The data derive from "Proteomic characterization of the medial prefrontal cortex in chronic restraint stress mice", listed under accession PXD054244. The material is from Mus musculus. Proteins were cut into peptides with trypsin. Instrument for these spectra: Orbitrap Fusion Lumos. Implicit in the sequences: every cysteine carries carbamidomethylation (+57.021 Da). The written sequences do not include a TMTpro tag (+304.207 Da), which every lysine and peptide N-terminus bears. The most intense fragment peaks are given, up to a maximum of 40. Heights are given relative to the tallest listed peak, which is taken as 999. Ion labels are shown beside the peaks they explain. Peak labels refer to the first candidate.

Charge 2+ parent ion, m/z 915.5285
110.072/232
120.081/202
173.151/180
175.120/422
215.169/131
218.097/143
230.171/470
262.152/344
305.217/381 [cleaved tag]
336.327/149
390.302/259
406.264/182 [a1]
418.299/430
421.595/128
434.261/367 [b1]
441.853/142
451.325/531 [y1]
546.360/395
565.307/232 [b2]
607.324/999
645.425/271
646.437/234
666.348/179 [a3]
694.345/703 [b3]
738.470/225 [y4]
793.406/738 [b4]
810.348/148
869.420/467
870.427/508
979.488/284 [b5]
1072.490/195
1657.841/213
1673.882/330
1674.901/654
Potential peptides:
- EMEVWISSLK	very strong, 99%
PTMs: only the fixed ones
Formula: C71[13C]14H138N14[15N]4O23S
Calculated monoisotopic mass: 1829.0254 Da
Precursor error: +9.3 ppm
Intensity explained: 33%
Bonds covered: 7 of 9
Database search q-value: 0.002
Protein's organism: Mus musculus
Order taken from the database: S7-L9